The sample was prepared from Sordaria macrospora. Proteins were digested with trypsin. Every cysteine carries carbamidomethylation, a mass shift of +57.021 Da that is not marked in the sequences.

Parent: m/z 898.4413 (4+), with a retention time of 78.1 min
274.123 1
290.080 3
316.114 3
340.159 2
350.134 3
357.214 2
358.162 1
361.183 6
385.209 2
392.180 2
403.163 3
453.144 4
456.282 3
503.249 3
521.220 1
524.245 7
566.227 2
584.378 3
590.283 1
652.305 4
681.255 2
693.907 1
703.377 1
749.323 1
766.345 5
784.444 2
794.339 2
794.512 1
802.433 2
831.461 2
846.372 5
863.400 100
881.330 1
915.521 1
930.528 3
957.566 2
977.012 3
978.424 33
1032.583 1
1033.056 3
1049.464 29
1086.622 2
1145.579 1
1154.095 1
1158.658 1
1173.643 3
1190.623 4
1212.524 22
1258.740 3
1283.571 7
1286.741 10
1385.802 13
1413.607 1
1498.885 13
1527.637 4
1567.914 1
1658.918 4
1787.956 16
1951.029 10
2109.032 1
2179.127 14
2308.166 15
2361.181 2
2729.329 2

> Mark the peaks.
y3 +GER (361.18); y4 +Y (524.25); y5 +Q (652.31); y6 +N (766.35); y7 +P (863.40); y8 +D (978.42); y9 +A (1049.46); y10 +Y (1212.52); y11 +A (1283.57); y13 +DE (1527.64); b3 +VKE (357.21); b4 +V (456.28); b5 +K (584.38); b7 +PL (794.51); b8 +Y (957.57); b9 +E (1086.62); b10 +S (1173.64); b11 +L (1286.74); b12 +V (1385.80); b13 +L (1498.89); b14 +C (1658.92); b15 +E (1787.96); b16 +Y (1951.03); b18 +LD (2179.13); b19 +E (2308.17); y6-17 (749.32); y7-17 (846.37); b19-18^2+ (1145.58); b20-18 (2361.18); a11 (1258.74); int(LC) (274.12); int(CE) (290.08); int(DEA) (316.11); int(PNQ) (340.16); int(YAD) (350.13); int(LDE) (358.16); int(YLD) (392.18); int(LCE) (403.16); int(CEY) (453.14); int(PLYE) (503.25); int(EYLD) (521.22); int(LCEY) (566.23); int(PLYES) (590.28)

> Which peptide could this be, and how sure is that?
VKEVKPLYESLVLCEYLDEAYADPNQYGER, 99%

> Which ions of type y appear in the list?
y3, y4, y5, y6, y7, y8, y9, y10, y11 and y13.

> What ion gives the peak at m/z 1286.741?
That peak, m/z 1286.741, is b11: the first 11 residues (VKEVKPLYESL), charge 1+.

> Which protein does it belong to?
Glutathione S-transferase (SMACR_01241, A0A8S8ZHI3), residues 143 to 172.

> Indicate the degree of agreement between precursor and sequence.
m/z calculated: 898.4394. Resulting error: +2.1 ppm.